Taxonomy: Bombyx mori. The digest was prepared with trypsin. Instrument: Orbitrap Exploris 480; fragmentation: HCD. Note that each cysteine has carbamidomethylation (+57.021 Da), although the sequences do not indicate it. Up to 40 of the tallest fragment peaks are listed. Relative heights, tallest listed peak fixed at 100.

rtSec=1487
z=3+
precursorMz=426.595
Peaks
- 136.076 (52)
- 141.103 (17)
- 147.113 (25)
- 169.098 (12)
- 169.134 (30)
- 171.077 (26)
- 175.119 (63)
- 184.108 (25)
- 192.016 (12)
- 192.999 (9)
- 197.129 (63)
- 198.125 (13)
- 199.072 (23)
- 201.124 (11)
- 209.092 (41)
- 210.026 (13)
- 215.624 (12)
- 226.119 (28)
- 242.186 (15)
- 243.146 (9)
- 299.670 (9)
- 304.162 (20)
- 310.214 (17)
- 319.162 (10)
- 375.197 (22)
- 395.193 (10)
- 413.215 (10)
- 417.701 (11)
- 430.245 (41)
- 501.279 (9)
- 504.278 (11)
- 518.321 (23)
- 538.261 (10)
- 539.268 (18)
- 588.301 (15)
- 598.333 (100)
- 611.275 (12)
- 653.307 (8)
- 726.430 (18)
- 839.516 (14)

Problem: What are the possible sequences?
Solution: NKPVIKPAPGTR - 99%

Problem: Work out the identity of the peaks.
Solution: 175.119 (y1), 215.624 (y4 2+), 226.119 (b2-NH3), 243.146 (b2), 299.670 (y6 2+), 310.214 (PVI internal), 413.215 (y4-NH3), 430.245 (y4), 501.279 (y5), 518.321 (y10 2+), 598.333 (y6), 726.430 (y7), 839.516 (y8)

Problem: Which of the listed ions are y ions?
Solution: y1, y4, y5, y6, y7, y8 and y10.

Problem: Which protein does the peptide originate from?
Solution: DnaJ-3 (100302617, C7AQZ1), residues 154 to 165.